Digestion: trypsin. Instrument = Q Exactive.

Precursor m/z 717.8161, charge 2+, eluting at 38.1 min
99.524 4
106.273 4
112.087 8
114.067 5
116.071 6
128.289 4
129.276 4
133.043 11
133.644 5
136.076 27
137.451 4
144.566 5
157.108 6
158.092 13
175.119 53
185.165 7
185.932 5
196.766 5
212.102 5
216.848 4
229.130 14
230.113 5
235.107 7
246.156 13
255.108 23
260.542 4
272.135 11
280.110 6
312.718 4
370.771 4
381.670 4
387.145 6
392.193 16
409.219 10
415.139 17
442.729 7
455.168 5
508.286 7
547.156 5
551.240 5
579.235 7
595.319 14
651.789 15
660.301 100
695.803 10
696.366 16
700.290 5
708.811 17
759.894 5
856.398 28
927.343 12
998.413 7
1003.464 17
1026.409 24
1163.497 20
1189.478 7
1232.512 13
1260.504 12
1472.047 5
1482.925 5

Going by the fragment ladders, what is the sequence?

The precursor sits at m/z 717.8161 with charge 2+, so the neutral mass is 1433.618 Da.

From the C-terminus, the y series, with water plus one proton (19.018) as its origin:
y1 175.119: +156.101 = R
y2 246.156: +71.037 = A
y3 409.219: +163.063 = Y
y4 508.286: +99.067 = V
y5 595.319: +87.033 = S
y6 696.366: +101.047 = T
y7 856.398: +160.032 = C(+57.02)
y8 1003.464: +147.066 = F
y9 1163.497: +160.033 = C(+57.02)
From the final y ion to the whole peptide (MH+): 271.13 = tentatively D + R, order unknown

Reading the b ions from the N-terminus, with a proton (1.007) as the start:
b2 272.135: +271.128 = tentatively D + R, order unknown
b4 579.235: +307.100 = tentatively C(+57.02) + F, order unknown
b ion 927.343: +348.108 = an unread stretch
b ion 1026.409: +99.066 = V
b ion 1189.478: +163.069 = Y
b ion 1260.504: +71.026 = A
Last b -> MH+ - H2O (whole peptide): 156.11 = R

Putting the steps together: {271.128}C[+57.0215]FC[+57.0215]TSVYAR. This is not a full sequence.

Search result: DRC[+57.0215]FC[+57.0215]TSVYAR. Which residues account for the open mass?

271.128 = DR (calculated 271.128)
The whole peptide comes to 1433.618 Da, against 1433.618 measured.

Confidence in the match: confident
Ion assignments: 112.087 -> imm(R-NH3), 133.043 -> imm(C(cam)), 136.076 -> imm(Y), 157.108 -> y1-H2O, 158.092 -> y1-NH3, 175.119 -> y1, 229.130 -> y2-NH3, 235.107 -> YA internal, 246.156 -> y2, 255.108 -> b2-NH3, 272.135 -> b2, 392.193 -> y3-NH3, 409.219 -> y3, 415.139 -> b3-NH3, 455.168 -> b7-H2O 2+, 508.286 -> y4, 551.240 -> a4, 579.235 -> b4, 595.319 -> y5, 651.789 -> y10-NH3 2+, 660.301 -> y10 2+, 696.366 -> y6, 708.811 -> precursor-H2O 2+, 856.398 -> y7, 927.343 -> b7, 998.413 -> a8, 1003.464 -> y8, 1026.409 -> b8, 1163.497 -> y9, 1189.478 -> b9, 1232.512 -> a10, 1260.504 -> b10